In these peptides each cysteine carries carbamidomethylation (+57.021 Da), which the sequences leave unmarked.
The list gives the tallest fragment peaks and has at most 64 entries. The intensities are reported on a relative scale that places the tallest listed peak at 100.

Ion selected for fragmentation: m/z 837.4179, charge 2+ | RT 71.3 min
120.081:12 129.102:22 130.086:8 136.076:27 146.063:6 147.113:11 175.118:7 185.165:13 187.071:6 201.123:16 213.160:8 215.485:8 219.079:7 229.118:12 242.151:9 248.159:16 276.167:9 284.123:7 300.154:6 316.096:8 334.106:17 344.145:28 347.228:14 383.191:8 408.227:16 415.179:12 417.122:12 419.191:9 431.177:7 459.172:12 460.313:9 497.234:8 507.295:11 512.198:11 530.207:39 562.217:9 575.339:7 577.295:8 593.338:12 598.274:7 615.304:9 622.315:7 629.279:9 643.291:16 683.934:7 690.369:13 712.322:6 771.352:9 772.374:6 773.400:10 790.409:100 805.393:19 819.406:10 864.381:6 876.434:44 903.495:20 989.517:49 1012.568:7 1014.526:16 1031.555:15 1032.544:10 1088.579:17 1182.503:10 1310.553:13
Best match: ADIDDIQIPADVNFK, 99%
Modified residues: none
Formula: C74H116N18O26
Precursor mass error: -5.7 ppm
Intensity explained: 44%
Bonds covered: 11 of 14
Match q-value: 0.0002
Source protein: Uncharacterized protein (PBR_1602, D8DVJ6)
Location: 617-631
Organism: Segatella baroniae
Observed mass: 1672.821 Da
Residues the ladder does not order: A1-D2, P9-A10, N13-F14
Fragment ions: [(147.11, "y1"), (408.23, "y3"), (507.30, "y4"), (622.32, "y5"), (790.41, "y7"), (903.50, "y8"), (1031.56, "y9"), (187.07, "b2"), (300.15, "b3"), (415.18, "b4"), (530.21, "b5"), (643.29, "b6"), (771.35, "b7"), (129.10, "y1-18"), (130.09, "y1-17"), (1014.53, "y9-17"), (512.20, "b5-18"), (284.12, "int(PAD)"), (344.15, "int(DID)"), (383.19, "int(PADV)"), (459.17, "int(DIDD)"), (497.23, "int(PADVN)"), (120.08, "F immonium")]
Likely also present: MSDIDVDKYDQLVIADDDIVTK/3 at m/z 837.74, with b2 219.08, y2 248.16, b3 334.11, y3 347.23, y4 460.31, b5 562.22, y5 575.34, y6 690.37, y7 805.39, y8 876.43, y9 989.52, y10 1088.58, b10 1182.50, b11 1310.55

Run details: Source species: Segatella baroniae B14. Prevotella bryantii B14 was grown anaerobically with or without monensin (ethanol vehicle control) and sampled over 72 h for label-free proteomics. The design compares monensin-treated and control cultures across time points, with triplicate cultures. The enzyme used for digestion was trypsin. How were the spectra acquired? On Q Exactive HF, using HCD.